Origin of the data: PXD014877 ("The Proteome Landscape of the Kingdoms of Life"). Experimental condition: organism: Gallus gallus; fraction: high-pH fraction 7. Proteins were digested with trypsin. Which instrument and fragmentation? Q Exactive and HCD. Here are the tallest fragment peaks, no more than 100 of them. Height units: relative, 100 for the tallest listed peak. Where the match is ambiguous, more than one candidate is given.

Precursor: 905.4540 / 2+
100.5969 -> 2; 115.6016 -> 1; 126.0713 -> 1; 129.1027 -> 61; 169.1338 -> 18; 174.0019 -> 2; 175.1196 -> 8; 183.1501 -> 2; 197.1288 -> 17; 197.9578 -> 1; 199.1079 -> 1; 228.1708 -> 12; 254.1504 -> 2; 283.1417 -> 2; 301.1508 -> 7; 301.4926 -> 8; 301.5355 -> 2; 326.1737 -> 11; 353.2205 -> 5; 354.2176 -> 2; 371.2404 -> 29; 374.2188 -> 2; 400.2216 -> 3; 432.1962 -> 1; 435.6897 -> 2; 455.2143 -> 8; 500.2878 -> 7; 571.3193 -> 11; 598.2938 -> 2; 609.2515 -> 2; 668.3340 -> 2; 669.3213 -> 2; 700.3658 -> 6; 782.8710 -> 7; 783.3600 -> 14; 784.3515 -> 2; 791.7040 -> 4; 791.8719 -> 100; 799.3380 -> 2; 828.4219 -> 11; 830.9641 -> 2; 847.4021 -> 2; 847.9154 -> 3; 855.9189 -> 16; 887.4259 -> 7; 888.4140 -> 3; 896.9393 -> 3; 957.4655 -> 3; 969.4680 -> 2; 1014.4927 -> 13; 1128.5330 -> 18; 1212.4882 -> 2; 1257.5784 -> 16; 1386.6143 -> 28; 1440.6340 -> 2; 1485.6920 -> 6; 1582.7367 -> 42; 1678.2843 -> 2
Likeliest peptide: VKPVEENGEQEAEPVR
Assignment confidence: 99%
Formula: C76H124N22O29 | Mass error: +1.7 ppm | Explained intensity: 74% | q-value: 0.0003 | Species: Gallus gallus | Neutral mass: 1808.893 Da | Order taken from the database: P14-V15
Annotated peaks:
- internal PV-CO, 169.1338
- y1, 175.1196
- internal PV, 197.1288
- b2, 228.1708
- internal PVE, 326.1737
- y3-NH3, 354.2176
- y3, 371.2404
- internal PVEE, 455.2143
- y4, 500.2878
- y5, 571.3193
- y6, 700.3658
- y14-H2O++, 782.8710
- y14-NH3++, 783.3600
- y14++, 791.8719
- y7, 828.4219
- y15-NH3++, 847.4021
- y15++, 855.9189
- parent-NH3++, 896.9393
- y8, 957.4655
- y9, 1014.4927
- y10, 1128.5330
- y11, 1257.5784
- y12, 1386.6143
- y13, 1485.6920
- y14, 1582.7367